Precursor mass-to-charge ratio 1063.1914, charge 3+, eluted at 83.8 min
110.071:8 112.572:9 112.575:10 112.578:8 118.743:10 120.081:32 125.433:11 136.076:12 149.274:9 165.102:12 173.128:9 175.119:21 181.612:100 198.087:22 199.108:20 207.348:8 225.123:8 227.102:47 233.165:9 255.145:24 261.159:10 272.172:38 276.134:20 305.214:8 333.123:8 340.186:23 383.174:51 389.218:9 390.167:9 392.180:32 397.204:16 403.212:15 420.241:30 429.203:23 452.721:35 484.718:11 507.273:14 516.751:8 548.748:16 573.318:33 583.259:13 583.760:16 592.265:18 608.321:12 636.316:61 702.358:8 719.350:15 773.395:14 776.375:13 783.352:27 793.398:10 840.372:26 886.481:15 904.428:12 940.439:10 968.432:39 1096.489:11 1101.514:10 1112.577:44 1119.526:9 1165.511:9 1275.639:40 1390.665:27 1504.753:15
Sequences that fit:
- [TMTpro]-DSEM[Oxidation]GQQSLLFQIDYPEIAEGIMPR | 99%
Mods: a TMTpro tag on the N-terminus and oxidation on M4
Calculated mass: 3186.5538 Da
Intensity explained: 63%
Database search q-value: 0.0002
Observed mass: 3186.552 Da
Residues the ladder does not order: S8-I13, P16-E17, G21-I22
What each peak is:
mz,ion
175.119,y1 +R
272.172,y2 +P
403.212,y3 +M
573.318,y5 +GI
702.358,y6 +E
773.395,y7 +A
886.481,y8 +I
1112.577,y10 +PE
1275.639,y11 +Y
1390.665,y12 +D
420.241,b1 +[TMTpro]-D
507.273,b2 +S
636.316,b3 +E
783.352,b4 +M[Oxidation]
840.372,b5 +G
968.432,b6 +Q
1096.489,b7 +Q
255.145,y2-NH3
719.350,b4-CH4SO
776.375,b5-CH4SO
904.428,b6-CH4SO
1119.526,b8-CH4SO
1165.511,b8-H2O
608.321,a3
940.439,a6
199.108,int(PE-CO)
227.102,int(PE)
233.165,int(LF-CO)
261.159,int(LF)
276.134,int(FQ)
333.123,int(M[Oxidation]GQ)
340.186,int(PEI)
389.218,int(LFQ)
390.167,int(YPE)
392.180,int(IDY)
120.081,Imm-F
136.076,Imm-Y
305.214,tag ion

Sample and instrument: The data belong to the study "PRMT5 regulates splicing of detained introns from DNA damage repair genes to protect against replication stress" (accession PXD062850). Sample: Homo sapiens. Recorded for this sample: material: Merkel cell carcinoma cells. Protein cleavage by trypsin. Spectra from Orbitrap Eclipse, fragmentation method HCD.